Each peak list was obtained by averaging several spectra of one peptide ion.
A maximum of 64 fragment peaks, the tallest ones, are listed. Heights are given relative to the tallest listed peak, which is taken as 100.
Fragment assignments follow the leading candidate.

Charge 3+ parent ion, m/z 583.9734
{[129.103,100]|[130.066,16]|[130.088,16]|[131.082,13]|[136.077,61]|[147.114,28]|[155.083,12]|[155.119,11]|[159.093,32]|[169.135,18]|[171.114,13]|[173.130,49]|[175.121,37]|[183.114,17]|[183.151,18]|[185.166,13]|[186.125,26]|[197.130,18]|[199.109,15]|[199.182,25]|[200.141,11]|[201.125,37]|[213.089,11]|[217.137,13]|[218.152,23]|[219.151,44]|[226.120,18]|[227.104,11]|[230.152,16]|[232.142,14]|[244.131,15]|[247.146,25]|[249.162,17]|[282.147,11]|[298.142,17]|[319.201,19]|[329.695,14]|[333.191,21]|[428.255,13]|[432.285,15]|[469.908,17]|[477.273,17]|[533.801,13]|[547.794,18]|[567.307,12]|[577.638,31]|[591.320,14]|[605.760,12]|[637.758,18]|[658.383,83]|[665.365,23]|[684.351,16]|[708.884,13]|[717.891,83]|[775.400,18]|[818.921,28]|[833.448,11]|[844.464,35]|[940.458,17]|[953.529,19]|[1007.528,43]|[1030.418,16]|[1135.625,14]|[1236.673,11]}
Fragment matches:
- 129.103: y1-H2O
- 130.088: y1-NH3
- 136.077: immonium Y
- 147.114: y1
- 159.093: immonium W
- 171.114: int(PT-CO)
- 173.130: a2
- 183.114: b2-H2O
- 199.109: int(PT)
- 200.141: y2-H2O
- 201.125: b2
- 213.089: int(DP)
- 218.152: y2
- 227.104: int(PE)
- 230.152: int(TK)
- 298.142: b3-H2O
- 319.201: y3
- 329.695: y6^2+
- 428.255: int(PTTK)
- 432.285: y4
- 591.320: int(PTTKY)
- 658.383: y6
- 708.884: y12-H2O^2+
- 717.891: y12^2+
- 775.400: y13^2+
- 818.921: y14^2+
- 844.464: y7
- 1007.528: y8
- 1135.625: y9
- 1236.673: y10
Proposed peptides:
* LSDPTTKYWPELTAK: 0.99
Calculated monoisotopic mass: 1748.8985 Da
Protein: Beta-lactamase (ampC, P00811)
Taxon: Escherichia coli

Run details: Organism: Escherichia coli. Fragmentation = HCD.